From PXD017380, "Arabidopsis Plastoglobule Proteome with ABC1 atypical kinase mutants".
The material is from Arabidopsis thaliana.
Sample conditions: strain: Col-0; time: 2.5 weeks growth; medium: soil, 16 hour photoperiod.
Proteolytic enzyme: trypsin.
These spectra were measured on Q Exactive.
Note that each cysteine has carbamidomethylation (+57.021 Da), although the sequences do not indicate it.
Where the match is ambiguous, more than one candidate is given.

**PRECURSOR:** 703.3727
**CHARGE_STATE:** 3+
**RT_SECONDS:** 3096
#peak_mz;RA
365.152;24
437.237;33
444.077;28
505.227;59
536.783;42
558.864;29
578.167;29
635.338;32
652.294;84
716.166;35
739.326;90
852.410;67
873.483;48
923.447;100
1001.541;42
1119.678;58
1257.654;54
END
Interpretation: IGTLM[Oxidation]ELVQALALSFADDGK (probable)
Calculated mass: 2107.0871 Da
Precursor error: +4.3 ppm
Share of listed intensity explained: 57%
Cleavages seen: 7 of 19
Fragment matches:
- y5, 505.227
- y6, 652.294
- y7, 739.326
- y8, 852.410
- b8, 873.483
- y9, 923.447
- b9, 1001.541